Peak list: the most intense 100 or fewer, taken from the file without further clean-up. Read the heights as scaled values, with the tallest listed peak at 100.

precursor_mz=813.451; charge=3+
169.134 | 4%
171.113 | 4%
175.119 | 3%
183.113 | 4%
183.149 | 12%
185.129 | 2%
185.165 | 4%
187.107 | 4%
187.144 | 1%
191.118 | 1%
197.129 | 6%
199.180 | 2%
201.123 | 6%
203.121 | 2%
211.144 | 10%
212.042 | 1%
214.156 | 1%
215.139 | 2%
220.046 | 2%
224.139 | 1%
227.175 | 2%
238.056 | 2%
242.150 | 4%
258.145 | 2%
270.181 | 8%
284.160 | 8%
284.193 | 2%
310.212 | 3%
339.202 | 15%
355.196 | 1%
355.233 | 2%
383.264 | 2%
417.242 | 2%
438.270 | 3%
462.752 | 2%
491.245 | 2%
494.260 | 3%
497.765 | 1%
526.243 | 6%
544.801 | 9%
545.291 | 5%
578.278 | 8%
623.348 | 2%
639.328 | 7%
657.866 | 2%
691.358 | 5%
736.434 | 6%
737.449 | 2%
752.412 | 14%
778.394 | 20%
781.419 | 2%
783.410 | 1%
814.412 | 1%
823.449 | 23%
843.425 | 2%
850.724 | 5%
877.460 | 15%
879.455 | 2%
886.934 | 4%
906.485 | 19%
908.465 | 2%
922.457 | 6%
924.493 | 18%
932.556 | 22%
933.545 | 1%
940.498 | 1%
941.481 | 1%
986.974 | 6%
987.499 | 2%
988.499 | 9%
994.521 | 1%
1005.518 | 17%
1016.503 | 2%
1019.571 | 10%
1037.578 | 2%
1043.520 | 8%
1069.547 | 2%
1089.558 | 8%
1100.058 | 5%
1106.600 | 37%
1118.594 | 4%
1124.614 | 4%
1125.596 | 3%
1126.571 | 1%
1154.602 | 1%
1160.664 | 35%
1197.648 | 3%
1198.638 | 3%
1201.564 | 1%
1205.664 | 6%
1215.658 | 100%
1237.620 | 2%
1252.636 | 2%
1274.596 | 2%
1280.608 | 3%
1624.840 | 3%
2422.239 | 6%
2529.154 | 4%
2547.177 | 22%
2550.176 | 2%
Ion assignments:
m/z 491.25: y(4)+
m/z 578.28: y(5)+
m/z 691.36: y(6)+
m/z 778.39: y(7)+
m/z 877.46: y(8)+
m/z 1005.52: y(9)+
m/z 1118.59: y(10)+
m/z 1215.66: y(11)+
m/z 657.87: y(12)++
m/z 526.24: b(5)+
m/z 639.33: b(6)+
m/z 752.41: b(7)+
m/z 823.45: b(8)+
m/z 924.49: b(9)+
m/z 462.75: b(9)++
m/z 1037.58: b(10)+
m/z 1124.61: b(11)+
m/z 258.15: y(2)-H2O+
m/z 988.50: y(9)-NH3+
m/z 494.26: y(9)-H2O++
m/z 1197.65: y(11)-H2O+
m/z 906.49: b(9)-H2O+
m/z 1019.57: b(10)-H2O+
m/z 1106.60: b(11)-H2O+
m/z 1205.66: b(12)-H2O+
m/z 169.13: int(VP-CO)
m/z 183.11: int(LS-H2O)
m/z 183.15: int(PI-CO)
m/z 185.13: int(LA)
m/z 187.11: int(SV)
m/z 187.14: int(TL-CO)
m/z 197.13: int(VP)
m/z 199.18: int(LL-CO)
m/z 201.12: int(LS)
m/z 211.14: int(PI)
m/z 214.16: int(IQ-CO)
m/z 215.14: int(TL)
m/z 227.18: int(LL)
m/z 242.15: int(IQ)
m/z 284.16: int(SVP)
m/z 310.21: int(VPI)
m/z 339.20: int(PIQ)
m/z 438.27: int(VPIQ)
Call: MASHVLLATLSVPIQVSLSNTEK [99%]
Elemental formula: C107H184N28O34S
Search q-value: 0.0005
Source protein: Eukaryotic translation initiation factor 3 subunit A (v1g190699, A7SK48)
Residues: 326-348
Order not fixed by the main ion series: M1-V5, N20-K23

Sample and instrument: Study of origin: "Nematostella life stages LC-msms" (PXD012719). The origin of the sample is Nematostella vectensis. Enzyme used for proteolysis: trypsin. Mass spectrometer: Q Exactive. These are deconvoluted peaks, so an ion of higher charge, the precursor included, can appear at its 1+ m/z.